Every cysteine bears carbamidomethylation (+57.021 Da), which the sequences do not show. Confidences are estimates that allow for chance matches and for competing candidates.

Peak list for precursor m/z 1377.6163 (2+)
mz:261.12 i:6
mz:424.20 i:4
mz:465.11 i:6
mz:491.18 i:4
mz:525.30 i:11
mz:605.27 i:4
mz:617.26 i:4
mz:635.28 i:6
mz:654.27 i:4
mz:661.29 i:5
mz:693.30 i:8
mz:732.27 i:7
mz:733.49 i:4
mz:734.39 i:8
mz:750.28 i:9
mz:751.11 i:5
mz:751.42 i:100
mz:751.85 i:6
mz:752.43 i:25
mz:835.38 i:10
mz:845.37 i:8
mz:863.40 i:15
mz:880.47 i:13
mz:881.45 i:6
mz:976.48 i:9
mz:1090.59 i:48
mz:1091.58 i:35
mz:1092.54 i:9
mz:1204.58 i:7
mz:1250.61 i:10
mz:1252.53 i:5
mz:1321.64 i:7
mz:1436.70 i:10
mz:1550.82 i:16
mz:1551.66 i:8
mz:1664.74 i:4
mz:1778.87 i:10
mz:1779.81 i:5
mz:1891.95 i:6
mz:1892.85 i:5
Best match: LDSDM(ox)DGILDINDACPLEPETYNK
Match probability: 0.99
PTMs: oxidation on M5; Chemical formula: C115H180N28O46S2; Mass error: +4.8 ppm; Cleavages seen: 15 of 23; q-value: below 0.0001; Protein: Thrombospondin type 3 repeat (Nmar_1527, A9A4W9); Residues: 559-582; Precursor neutral mass: 2753.218 Da; Order taken from the database: L1-D6, D10-I11, P16-L17, N23-K24
Annotation:
261.12: y2
424.20: y3
525.30: y4
654.27: y5
751.42: y6
880.47: y7
1090.59: y9
1250.61: y10
1321.64: y11
1436.70: y12
1550.82: y13
1778.87: y15
1891.95: y16
693.30: b6
750.28: b7
863.40: b8
976.48: b9
1204.58: b11
1664.74: b15
734.39: y6-17
732.27: b7-18
845.37: b8-18
835.38: a8
751.11: b7 iso1
881.45: y7 iso1
1551.66: y13 iso1
1779.81: y15 iso1
1892.85: y16 iso1

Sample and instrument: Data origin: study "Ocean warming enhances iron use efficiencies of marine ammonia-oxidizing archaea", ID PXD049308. Sample organism: Nitrosopumilus maritimus SCM1. Mid-exponential cells; proteins extracted by modified bead-beating method, trypsin digested; LC-MS/MS on Dionex nanoLC coupled to Thermo Orbitrap Fusion. Sample details: strain: SCM1; material: whole cells; medium: trace metal clean medium with 1 mM ammonia. The proteins underwent trypsin digestion. Acquisition was done on Orbitrap Fusion. MS2 resolution: low (0.5 m/z tolerance).